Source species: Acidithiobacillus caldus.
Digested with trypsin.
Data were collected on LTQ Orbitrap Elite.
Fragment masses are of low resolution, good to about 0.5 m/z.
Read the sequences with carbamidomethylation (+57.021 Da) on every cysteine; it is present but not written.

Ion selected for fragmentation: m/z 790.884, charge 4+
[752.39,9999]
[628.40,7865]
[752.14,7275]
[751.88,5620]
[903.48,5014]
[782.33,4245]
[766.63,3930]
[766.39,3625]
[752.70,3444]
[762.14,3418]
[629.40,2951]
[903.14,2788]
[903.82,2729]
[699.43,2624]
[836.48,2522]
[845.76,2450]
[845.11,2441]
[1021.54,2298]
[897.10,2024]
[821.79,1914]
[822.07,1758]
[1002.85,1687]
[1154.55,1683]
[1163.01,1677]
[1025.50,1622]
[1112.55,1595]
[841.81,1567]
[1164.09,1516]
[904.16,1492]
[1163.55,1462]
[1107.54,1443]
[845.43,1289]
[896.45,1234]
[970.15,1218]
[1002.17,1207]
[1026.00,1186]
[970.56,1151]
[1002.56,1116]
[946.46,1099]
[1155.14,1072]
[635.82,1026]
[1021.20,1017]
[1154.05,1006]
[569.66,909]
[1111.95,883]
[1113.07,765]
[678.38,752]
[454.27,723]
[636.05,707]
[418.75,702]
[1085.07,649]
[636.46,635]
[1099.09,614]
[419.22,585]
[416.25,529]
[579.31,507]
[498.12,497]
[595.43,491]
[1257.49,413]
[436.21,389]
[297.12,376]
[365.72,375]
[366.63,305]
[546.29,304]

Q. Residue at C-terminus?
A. It is arginine (R).

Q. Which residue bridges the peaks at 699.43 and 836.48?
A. Gap: 137.05 | Match: histidine (H) | Residue mass: 137.06

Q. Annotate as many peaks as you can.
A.
628.40 → y(5)
699.43 → y(6) +A
836.48 → y(7) +H
418.75 → y(7)++
498.12 → y(9)++ +SA
635.82 → y(18)+++
762.14 → y(22)+++
903.48 → y(25)+++ +WTH
946.46 → y(26)+++ +E
970.15 → y(27)+++ +A
1002.56 → y(28)+++ +P
1021.54 → y(29)+++ +G
454.27 → b(5)
1112.55 → b(10)
752.39 → b(22)+++
1163.01 → b(23)++ +A
821.79 → b(24)+++ +H
436.21 → b(5)-H2O
1154.05 → b(23)-H2O++
569.66 → b(16)+++ or y(16)+++
1025.50 → y(20)++ or b(20)-H2O++
629.40 → y(5) isotope

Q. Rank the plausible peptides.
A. VGPAEWTHAYGSPTHNAGFSVSAHAPAWVR (0.99)

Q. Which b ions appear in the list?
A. b5, b10, b22, b23 and b24.

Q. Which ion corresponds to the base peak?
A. The peak at m/z 752.39 belongs to b(22)+++, i.e. the first 22 residues (VGPAEWTHAYGSPTHNAGFSVS), charge 3+.

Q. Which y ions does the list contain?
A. y5, y6, y7, y9, y18, y22, y25, y26, y27, y28 and y29.

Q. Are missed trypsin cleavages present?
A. No.